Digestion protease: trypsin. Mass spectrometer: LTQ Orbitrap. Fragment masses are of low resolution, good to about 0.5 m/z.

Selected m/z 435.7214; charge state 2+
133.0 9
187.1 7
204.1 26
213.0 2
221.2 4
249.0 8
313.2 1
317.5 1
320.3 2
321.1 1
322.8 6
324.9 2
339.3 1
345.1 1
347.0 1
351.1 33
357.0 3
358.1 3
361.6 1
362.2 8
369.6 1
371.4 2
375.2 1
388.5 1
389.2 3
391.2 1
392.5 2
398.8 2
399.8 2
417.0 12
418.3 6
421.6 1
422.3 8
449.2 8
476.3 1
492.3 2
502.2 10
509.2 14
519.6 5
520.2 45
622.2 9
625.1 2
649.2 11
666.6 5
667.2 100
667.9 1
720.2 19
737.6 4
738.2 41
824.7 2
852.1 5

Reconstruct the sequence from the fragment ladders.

Taking the precursor at m/z 435.7214 with its charge of 2+, we get a neutral mass of 869.428 Da.

In the y series, reading runs from the C-terminus and begins at water plus a proton (19.018):
y1 133.0: +114.0 = N
y2 204.1: +71.1 = A
y3 351.1: +147.0 = F
y4 422.3: +71.2 = A
y5 509.2: +86.9 = S
y6 622.2: +113.0 = L/I
From the last y ion to the intact peptide (MH+): 248.2 = maybe F + T, or M(+15.99) + T; order not shown

b ladder as read from the N-terminus, with a proton (1.007) as the base:
b2 249.0: +248.0 = maybe F + T, or M(+15.99) + T; order not shown
b3 362.2: +113.2 = L/I
b4 449.2: +87.0 = S
b5 520.2: +71.0 = A
b6 667.2: +147.0 = F
b7 738.2: +71.0 = A
Delta mass, final b ion to full peptide (MH+ minus water): 114.2 = N

Together the steps give <248.0>LSAFAN, with each open stretch written as its mass. Each L may be isoleucine.

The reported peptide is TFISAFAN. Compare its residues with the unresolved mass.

248.0 = TF (calculated 248.116)
Its calculated mass is 869.428 Da, and the precursor gives 869.428.

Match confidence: 0.99
Matched peaks: y1 (133.0), y2 (204.1), y3 (351.1), y4 (422.3), y5 (509.2), y6 (622.2), b2 (249.0), b3 (362.2), b4 (449.2), b5 (520.2), b6 (667.2), b7 (738.2), y2-17 (187.1), b5-18 (502.2), b6-18 (649.2), b7-18 (720.2), a2 (221.2)